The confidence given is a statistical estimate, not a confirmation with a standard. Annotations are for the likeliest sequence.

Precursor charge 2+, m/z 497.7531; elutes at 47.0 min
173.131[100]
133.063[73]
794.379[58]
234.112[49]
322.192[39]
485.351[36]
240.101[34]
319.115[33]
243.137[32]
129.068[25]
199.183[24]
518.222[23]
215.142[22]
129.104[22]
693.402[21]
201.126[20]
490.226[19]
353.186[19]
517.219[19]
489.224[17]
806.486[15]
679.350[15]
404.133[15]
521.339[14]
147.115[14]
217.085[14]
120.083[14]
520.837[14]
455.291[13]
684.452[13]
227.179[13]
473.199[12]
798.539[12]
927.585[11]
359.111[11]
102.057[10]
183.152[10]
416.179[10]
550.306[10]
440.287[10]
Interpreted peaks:
* 322.192 = y2 +FR
* 550.306 = y4 +LD
* 679.350 = y5 +E
* 794.379 = y6 +D
* 201.126 = b2 +SL
* 173.131 = a2
* 102.057 = imm. E
* 120.083 = imm. F
Putative peptide: SLDELDFR (99%)
Mods: none; Formula: C43H67N11O16; Calculated monoisotopic mass: 993.4767 Da; Mass error: +15.0 ppm; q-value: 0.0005; Source protein: TrkA family potassium uptake protein (CKN69_11330, A0A2R8A1I4); Location: 163-170

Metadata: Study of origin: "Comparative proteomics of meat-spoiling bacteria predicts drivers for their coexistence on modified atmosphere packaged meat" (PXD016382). Proteins were proteolysed with trypsin. Acquisition: HCD on Q Exactive HF-X.